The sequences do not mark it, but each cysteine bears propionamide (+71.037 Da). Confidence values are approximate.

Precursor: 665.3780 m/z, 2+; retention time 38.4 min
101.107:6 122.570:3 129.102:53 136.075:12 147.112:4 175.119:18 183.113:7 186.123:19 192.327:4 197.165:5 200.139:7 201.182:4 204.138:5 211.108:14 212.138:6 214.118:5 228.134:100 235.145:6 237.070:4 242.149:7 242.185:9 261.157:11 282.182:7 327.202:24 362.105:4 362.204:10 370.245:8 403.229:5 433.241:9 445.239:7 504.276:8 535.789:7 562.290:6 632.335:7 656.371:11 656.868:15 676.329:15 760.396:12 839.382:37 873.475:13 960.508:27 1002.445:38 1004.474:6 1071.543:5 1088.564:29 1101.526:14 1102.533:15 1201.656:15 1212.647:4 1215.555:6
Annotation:
| m/z | ion |
|---|---|
| 1088.564 | y9 |
| 960.508 | y8 |
| 175.119 | y1 |
| 656.868 | precursor-17^2 |
| 1201.656 | y10 |
| 873.475 | y7 |
| 760.396 | y6 |
| 656.371 | precursor-18^2 |
| 242.185 | b2 |
| 504.276 | y4 |
| 370.245 | b3 |
| 535.789 | y9-18^2 |
| 632.335 | y5 |
| 101.107 | a1 |
| 1071.543 | y9-17 |
| 403.229 | y3 |
Plausible peptides: {"KLQSLQQTLDR": "99%"}
Mods: none
Chemical formula: C56H100N18O19
Intensity explained: 29%
Backbone bonds with an ion: 9 of 10
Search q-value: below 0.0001
Protein match: Cubilin (CUBN, F1MKV7)
Position in protein: 120-130
Organism: Bos taurus
Precursor neutral mass: 1328.741 Da
Looks chimeric with: INVYYNEATGGK (2+, m/z 664.83): y1 147.112, b2 228.134, y3 261.157, b3 327.202, y4 362.204, y5 433.241, y7 676.329, y8 839.382, y9 1002.445, y10 1101.526, y11 1215.555

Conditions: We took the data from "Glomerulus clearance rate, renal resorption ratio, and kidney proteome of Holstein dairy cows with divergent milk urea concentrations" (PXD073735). Biological source: Bos taurus. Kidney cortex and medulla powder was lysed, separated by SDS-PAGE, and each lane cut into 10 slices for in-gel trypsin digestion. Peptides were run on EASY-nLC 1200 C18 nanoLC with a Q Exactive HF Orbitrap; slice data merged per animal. Sample details: strain: German Holstein; material: kidney cortex and medulla; medium: total mixed ration, 15% crude protein. The protease here was trypsin. Instrument = Q Exactive HF.